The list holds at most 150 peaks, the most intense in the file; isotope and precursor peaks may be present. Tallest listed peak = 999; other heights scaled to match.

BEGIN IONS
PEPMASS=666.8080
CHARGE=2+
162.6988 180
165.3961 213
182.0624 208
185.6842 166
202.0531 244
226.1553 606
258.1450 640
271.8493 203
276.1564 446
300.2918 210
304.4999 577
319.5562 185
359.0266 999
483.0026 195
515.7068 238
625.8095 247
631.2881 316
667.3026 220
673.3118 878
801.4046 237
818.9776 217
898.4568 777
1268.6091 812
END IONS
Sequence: AM[Oxidation]DTPKPAGGDEK (prob. 90%)
PTMs: oxidation on M2 | Chemical formula: C54H89N15O22S | Mass error: -1.0 ppm | Matched intensity: 37% | Bond coverage: 5 of 12 | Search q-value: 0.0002 | Protein's organism: Homo sapiens | Precursor neutral mass: 1331.601 Da | Stretches of unproven order: M2-T4, P7-D11, E12-K13
Peak annotations: y2-H2O (258.1450), y2 (276.1564), y12 2+ (631.2881), y7 (673.3118), y8 (801.4046), y9 (898.4568)

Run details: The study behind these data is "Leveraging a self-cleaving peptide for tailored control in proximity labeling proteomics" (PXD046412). The sample was sourced from Homo sapiens. Protease: trypsin. Measured on Q Exactive HF. Fragments with a clear isotope pattern were recalculated as singly charged ions.